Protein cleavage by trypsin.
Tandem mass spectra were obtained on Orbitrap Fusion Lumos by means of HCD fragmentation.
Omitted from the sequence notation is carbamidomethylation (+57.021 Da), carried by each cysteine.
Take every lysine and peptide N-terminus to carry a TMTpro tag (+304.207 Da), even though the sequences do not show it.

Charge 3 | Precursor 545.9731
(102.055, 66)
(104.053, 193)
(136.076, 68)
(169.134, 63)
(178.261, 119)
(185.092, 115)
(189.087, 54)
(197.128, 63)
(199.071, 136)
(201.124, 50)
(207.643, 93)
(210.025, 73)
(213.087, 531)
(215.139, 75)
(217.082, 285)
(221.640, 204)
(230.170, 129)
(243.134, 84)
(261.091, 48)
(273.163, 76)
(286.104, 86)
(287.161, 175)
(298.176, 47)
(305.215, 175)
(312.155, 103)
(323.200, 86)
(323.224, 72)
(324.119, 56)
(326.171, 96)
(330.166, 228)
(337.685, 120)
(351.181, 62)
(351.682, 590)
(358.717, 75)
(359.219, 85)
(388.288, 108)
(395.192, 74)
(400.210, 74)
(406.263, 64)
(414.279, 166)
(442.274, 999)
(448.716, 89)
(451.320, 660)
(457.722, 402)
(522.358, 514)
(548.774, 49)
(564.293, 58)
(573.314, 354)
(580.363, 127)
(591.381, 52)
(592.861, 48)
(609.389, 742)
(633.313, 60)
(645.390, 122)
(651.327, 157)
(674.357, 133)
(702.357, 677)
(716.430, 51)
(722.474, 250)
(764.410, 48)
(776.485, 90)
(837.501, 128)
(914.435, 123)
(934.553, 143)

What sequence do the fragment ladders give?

The neutral mass of the precursor (m/z 545.9731, 3+) is 1634.897 Da.

The y-ion series, read from the C-terminus, with a start of 19.018 (water plus a proton):
y1 451.320: +432.302 = K(+304.21)
y2 522.358: +71.038 = A
y3 609.389: +87.031 = S
y4 722.474: +113.085 = L/I
y5 837.501: +115.027 = D
y6 934.553: +97.052 = P
Remainder from the last y ion to MH+: 701.35 = residues left unassigned

b series | from N-terminus | start H+ (1.007):
b1 442.274: +441.267 = H with the terminal +304.21
b2 573.314: +131.040 = M
b3 702.357: +129.043 = E
b5 914.435: +212.078 = perhaps D + P (order unknown)

Match = HMEPDLSAK, mass (calc.) = 1634.895 Da. These steps cannot tell L from I.

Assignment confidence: almost certain, 99%
Peak identities: 451.320 is y(1) | 522.358 is y(2) | 609.389 is y(3) | 722.474 is y(4) | 837.501 is y(5) | 934.553 is y(6) | 442.274 is b(1) | 221.640 is b(1)^2+ | 573.314 is b(2) | 287.161 is b(2)^2+ | 702.357 is b(3) | 351.682 is b(3)^2+ | 400.210 is b(4)^2+ | 914.435 is b(5) | 457.722 is b(5)^2+ | 591.381 is y(3)-H2O | 448.716 is b(5)-H2O^2+ | 548.774 is b(7)-H2O^2+ | 414.279 is a(1) | 674.357 is a(3) | 185.092 is internal-PD-CO | 201.124 is internal-LS | 213.087 is internal-PD | 261.091 is internal-ME | 326.171 is internal-PDL | 102.055 is E immonium | 104.053 is M immonium | 305.215 is whole tag